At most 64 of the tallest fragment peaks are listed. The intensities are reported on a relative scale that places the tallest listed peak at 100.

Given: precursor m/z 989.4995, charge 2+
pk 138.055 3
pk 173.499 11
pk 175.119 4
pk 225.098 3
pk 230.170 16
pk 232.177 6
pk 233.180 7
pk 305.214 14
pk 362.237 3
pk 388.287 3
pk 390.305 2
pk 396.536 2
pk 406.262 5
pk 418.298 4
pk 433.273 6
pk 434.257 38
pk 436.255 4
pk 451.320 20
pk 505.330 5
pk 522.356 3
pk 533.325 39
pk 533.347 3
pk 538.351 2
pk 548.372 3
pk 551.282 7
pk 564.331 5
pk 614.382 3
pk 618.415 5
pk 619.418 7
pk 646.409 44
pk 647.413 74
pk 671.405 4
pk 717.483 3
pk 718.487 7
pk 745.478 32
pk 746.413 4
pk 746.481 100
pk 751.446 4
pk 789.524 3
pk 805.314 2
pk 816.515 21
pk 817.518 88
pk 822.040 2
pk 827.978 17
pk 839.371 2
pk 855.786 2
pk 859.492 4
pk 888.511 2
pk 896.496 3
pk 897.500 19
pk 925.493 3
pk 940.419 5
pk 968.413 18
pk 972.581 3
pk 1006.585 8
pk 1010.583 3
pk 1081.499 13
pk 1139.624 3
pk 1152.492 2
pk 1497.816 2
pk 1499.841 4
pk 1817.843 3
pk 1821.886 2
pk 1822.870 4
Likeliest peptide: (+304.21)-MDC(+57.02)QEIPEGYK(+304.21) [90%]
PTMs: a TMTpro tag on the N-terminus, carbamidomethylation on C3 and a TMTpro tag on K11 | Chemical formula: C73[13C]14H138N16[15N]4O27S2 | Monoisotopic mass: 1976.9833 Da | Precursor error: +0.6 ppm | Intensity explained: 15% | Backbone bonds with an ion: 8 of 10 | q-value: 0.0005 | From protein: Filamin B (Flnb, A0A0G2JXT8) | Position in protein: 2429-2439 | Taxon: Rattus norvegicus | Measured neutral mass: 1976.984 Da
Peak assignments: [(305.21, "tag ion"), (436.26, "b1"), (451.32, "y1"), (551.28, "b2"), (614.38, "y2"), (671.41, "y3"), (839.37, "b4"), (897.50, "y5"), (940.42, "a5"), (968.41, "b5"), (1010.58, "y6"), (1081.50, "b6"), (1139.62, "y7")]

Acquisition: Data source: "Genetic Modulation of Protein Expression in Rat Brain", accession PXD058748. Sample source (organism): Rattus norvegicus. Experimental condition: material: whole brain. The digest was prepared with trypsin. Spectra were acquired by HCD fragmentation; the instrument was Orbitrap Fusion.